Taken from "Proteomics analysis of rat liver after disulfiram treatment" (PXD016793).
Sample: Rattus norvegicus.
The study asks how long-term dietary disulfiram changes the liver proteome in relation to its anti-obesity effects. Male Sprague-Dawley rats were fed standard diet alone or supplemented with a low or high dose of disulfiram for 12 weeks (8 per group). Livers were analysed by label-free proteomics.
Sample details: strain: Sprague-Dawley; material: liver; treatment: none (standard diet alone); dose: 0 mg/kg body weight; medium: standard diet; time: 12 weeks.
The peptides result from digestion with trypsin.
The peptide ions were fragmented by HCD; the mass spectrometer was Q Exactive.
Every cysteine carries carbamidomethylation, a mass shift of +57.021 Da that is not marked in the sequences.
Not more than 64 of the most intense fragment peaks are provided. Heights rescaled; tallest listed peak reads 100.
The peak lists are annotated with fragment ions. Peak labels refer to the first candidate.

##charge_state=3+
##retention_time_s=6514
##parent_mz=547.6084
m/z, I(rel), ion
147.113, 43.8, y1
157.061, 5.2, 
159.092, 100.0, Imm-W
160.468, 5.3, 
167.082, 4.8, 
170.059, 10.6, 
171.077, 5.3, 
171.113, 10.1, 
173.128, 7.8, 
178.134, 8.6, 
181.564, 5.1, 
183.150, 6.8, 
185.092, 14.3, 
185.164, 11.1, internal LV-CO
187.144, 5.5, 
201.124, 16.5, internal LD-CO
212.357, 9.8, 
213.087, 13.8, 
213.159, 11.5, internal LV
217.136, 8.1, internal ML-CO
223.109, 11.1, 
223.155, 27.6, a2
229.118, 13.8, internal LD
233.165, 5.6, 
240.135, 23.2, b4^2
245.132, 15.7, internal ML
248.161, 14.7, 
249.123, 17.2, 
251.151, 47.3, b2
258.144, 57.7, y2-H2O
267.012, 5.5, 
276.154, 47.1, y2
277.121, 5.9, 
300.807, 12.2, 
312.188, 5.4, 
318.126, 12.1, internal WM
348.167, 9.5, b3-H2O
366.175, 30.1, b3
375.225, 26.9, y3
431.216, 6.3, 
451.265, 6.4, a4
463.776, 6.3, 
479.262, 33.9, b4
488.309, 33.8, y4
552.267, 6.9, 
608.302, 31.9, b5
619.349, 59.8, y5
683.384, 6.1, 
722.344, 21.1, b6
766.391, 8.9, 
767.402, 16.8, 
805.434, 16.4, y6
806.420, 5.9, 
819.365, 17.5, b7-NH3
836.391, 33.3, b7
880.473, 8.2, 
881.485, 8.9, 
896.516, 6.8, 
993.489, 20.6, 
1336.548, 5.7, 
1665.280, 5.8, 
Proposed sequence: HLDLENNWMLVEK 0.99
Elemental formula: C73H113N19O22S
Theoretical neutral mass: 1639.8028 Da
Mass error: +0.3 ppm
From protein: Adenosine kinase (Adk, Q64640)
Organism: Rattus norvegicus